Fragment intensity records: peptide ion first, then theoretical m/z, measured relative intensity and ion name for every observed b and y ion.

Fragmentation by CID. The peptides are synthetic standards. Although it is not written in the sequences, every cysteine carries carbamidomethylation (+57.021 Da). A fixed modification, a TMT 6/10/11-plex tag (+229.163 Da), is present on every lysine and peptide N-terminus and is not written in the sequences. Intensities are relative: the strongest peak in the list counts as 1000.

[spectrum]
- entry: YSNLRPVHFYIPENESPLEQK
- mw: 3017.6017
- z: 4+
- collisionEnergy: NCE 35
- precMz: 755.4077
peak|Ion m/z|abundance|assignment
1|376.28|154|y1+
2|422.26|561|y5++
3|448.59|22|b9+++
4|465.78|77|y6++
5|502.94|55|b10+++
6|504.33|308|y2+
7|530.31|22|b7++
8|540.63|66|b11+++
9|587.32|22|y8++
10|598.84|44|b8++
11|616.00|55|b13+++
12|633.38|297|y3+
13|654.01|88|b14+++
14|672.37|77|b9++
15|697.03|472|b15+++
16|700.37|253|y10++
17|707.39|11|b4+
18|726.04|1000|b16+++
19|746.46|66|y4+
20|758.39|33|b17+++
21|810.45|945|b11++
22|838.44|11|y12++
23|843.51|396|y5+
24|876.13|33|y20+++
25|881.79|626|b20+++
26|923.50|132|b13++
27|930.55|99|y6+
28|980.52|99|b14++
29|1045.04|286|b15++
30|1088.55|802|b16++
31|1193.62|33|b18++
32|1258.14|22|b19++
33|1399.73|11|y10+

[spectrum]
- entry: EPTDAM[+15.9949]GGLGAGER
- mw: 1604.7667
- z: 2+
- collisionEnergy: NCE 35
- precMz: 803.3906
peak|Ion m/z|abundance|assignment
1|359.21|364|b1+
2|672.34|1000|b4+
3|934.44|545|y10+
4|1247.57|273|y13+

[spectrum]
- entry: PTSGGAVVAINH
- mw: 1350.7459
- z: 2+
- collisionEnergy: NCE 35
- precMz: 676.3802
peak|Ion m/z|abundance|assignment
1|270.12|758|y2+
2|383.20|303|y3+
3|428.27|121|b2+
4|454.24|515|y4+
5|515.30|61|b3+
6|553.31|242|y5+
7|572.32|91|b4+
8|629.35|91|b5+
9|652.38|61|y6+
10|700.38|303|b6+
11|799.45|1000|b7+
12|837.46|30|y9+
13|898.52|758|b8+
14|924.49|30|y10+
15|969.56|939|b9+
16|1082.64|788|b10+
17|1196.68|333|b11+

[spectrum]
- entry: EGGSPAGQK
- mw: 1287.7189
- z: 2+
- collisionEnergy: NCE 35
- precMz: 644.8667
peak|Ion m/z|abundance|assignment
1|316.70|10|y4++
2|359.21|320|b1+
3|365.23|20|y5++
4|376.28|430|y1+
5|416.23|270|b2+
6|465.76|20|y8++
7|473.26|250|b3+
8|504.33|140|y2+
9|560.29|810|b4+
10|561.36|520|y3+
11|632.39|60|y4+
12|657.34|40|b5+
13|728.38|330|b6+
14|729.45|1000|y5+
15|785.40|130|b7+
16|816.48|230|y6+
17|873.50|110|y7+
18|913.46|370|b8+
19|930.52|750|y8+

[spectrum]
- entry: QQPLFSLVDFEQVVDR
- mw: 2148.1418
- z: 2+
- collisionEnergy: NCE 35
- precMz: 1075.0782
peak|Ion m/z|abundance|assignment
1|358.23|150|b1+
2|389.21|20|y3+
3|486.29|380|b2+
4|488.28|10|y4+
5|504.24|30|y8++
6|583.34|30|b3+
7|616.34|110|y5+
8|696.42|90|b4+
9|745.38|60|y6+
10|783.91|10|y13++
11|843.49|170|b5+
12|892.45|1000|y7+
13|896.47|20|y15++
14|930.52|130|b6+
15|1007.48|240|y8+
16|1043.61|140|b7+
17|1106.55|130|y9+
18|1142.68|240|b8+
19|1219.63|100|y10+
20|1257.70|940|b9+
21|1306.66|300|y11+
22|1404.77|60|b10+
23|1453.73|200|y12+
24|1533.82|180|b11+
25|1566.82|20|y13+
26|1661.87|60|b12+
27|1663.87|810|y14+
28|1760.94|30|b13+
29|1791.93|120|y15+
30|1860.01|40|b14+
31|1975.04|280|b15+

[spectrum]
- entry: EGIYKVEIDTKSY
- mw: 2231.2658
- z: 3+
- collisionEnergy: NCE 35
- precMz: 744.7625
peak|Ion m/z|abundance|assignment
1|359.21|95|b1+
2|416.23|81|b2+
3|525.32|338|b5++
4|529.32|108|b3+
5|574.86|284|b6++
6|626.37|108|y3+
7|639.38|1000|b7++
8|692.38|162|b4+
9|695.92|311|b8++
10|727.42|771|y4+
11|753.43|676|b9++
12|770.95|41|y9++
13|803.96|108|b10++
14|842.45|284|y5+
15|852.48|230|y10++
16|909.03|81|y11++
17|937.54|419|y12++
18|955.53|311|y6+
19|1049.64|27|b5+
20|1084.57|162|y7+
21|1148.71|54|b6+
22|1183.64|108|y8+
23|1277.75|41|b7+
24|1390.83|14|b8+
25|1505.86|41|b9+

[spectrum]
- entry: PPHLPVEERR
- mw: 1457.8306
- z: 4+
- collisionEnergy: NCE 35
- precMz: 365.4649
peak|Ion m/z|abundance|assignment
1|166.11|30|y2++
2|175.12|30|y1+
3|197.11|10|y4+++
4|230.63|280|y3++
5|262.48|30|y6+++
6|281.17|450|b3++
7|300.18|20|y7+++
8|327.22|30|b1+
9|331.22|30|y2+
10|337.71|160|b4++
11|344.69|10|y5++
12|386.24|10|b5++
13|393.22|1000|y6++
14|424.28|40|b2+
15|435.77|30|b6++
16|449.76|350|y7++
17|460.26|10|y3+
18|500.29|110|b7++
19|518.29|20|y8++
20|561.33|140|b3+
21|564.82|20|b8++
22|674.42|50|b4+

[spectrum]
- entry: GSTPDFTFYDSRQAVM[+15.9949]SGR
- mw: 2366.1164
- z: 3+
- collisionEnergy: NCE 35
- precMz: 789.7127
peak|Ion m/z|abundance|assignment
1|287.19|34|b1+
2|319.17|34|y3+
3|374.22|68|b2+
4|460.74|17|y8++
5|466.21|34|y4+
6|475.27|136|b3+
7|504.26|525|y9++
8|561.77|34|y10++
9|565.28|34|y5+
10|572.32|85|b4+
11|636.31|68|y6+
12|643.30|85|y11++
13|687.35|1000|b5+
14|716.84|220|y12++
15|764.37|102|y7+
16|802.38|169|b12++
17|834.42|136|b6+
18|840.89|796|y14++
19|866.41|85|b13++
20|898.41|17|y15++
21|901.93|237|b14++
22|920.47|34|y8+
23|935.47|136|b7+
24|946.93|102|y16++
25|951.47|305|b15++
26|997.46|34|y17++
27|1007.51|34|y9+
28|1024.98|51|b16++
29|1040.97|17|y18++
30|1068.50|51|b17++
31|1082.54|119|b8+
32|1097.01|153|b18++
33|1245.60|34|b9+
34|1360.63|644|b10+